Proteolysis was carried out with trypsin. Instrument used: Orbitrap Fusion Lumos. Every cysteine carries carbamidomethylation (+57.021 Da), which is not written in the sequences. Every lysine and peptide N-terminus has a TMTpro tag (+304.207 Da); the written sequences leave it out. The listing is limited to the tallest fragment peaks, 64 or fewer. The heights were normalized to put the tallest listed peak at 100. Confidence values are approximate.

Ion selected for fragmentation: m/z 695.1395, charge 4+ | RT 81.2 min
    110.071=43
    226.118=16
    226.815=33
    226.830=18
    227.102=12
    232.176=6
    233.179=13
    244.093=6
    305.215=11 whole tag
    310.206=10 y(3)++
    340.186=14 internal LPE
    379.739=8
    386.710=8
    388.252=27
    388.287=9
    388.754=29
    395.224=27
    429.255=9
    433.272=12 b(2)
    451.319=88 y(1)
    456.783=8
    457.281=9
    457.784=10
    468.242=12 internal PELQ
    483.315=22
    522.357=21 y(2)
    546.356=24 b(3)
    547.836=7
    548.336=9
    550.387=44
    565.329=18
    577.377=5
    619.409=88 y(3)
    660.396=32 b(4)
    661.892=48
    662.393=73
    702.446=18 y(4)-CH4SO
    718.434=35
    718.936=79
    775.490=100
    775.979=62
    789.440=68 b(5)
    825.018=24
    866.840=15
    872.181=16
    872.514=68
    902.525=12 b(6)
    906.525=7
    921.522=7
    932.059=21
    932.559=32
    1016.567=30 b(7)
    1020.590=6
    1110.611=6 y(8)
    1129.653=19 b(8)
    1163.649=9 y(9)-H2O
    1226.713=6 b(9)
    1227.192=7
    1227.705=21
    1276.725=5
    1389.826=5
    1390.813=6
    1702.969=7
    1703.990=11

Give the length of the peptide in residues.
Its length is 21 residues.

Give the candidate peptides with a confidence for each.
AGLNEINLPELQAGSSIM[+15.9949]PAK
Match confidence: confident, 99%
Not ruled out: n/a

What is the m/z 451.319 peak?
m/z: 451.319 | Ion: y(1) | Description: the last residue (K), charge 1+